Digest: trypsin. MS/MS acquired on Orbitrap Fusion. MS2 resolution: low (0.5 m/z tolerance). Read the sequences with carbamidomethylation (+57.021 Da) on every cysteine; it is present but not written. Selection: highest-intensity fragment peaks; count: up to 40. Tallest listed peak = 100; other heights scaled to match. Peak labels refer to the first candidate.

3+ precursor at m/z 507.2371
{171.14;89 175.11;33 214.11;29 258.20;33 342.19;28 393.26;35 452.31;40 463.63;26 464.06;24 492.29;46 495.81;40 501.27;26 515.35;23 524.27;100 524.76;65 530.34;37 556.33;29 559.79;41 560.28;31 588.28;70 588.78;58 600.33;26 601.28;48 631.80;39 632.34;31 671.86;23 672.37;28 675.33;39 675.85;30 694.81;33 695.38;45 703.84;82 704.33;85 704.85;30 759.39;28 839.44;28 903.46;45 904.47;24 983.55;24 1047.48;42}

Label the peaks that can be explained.
* 171.14 = b2
* 175.11 = y1
* 258.20 = b3
* 393.26 = y3
* 452.31 = y9(2+)
* 495.81 = y10(2+) or b13(2+)
* 501.27 = prec-H2O(3+)
* 515.35 = y11-H2O(2+)
* 524.27 = y11(2+)
* 530.34 = y4 or b7
* 559.79 = y12(2+)
* 588.28 = y13(2+)
* 601.28 = y5
* 631.80 = y14(2+)
* 675.33 = y15(2+)
* 703.84 = y16(2+)
* 759.39 = y7
* 903.46 = y9
* 904.47 = y9 13C
* 1047.48 = y11

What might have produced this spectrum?
IGSSGAGSGSGTAHAM(ox)R
Reliability: confident, 99%

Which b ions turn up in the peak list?
b2 and b3.

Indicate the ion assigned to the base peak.
m/z 524.27 represents y11(2+), namely the last 11 residues (GSGSGTAHAMR), charge 2+.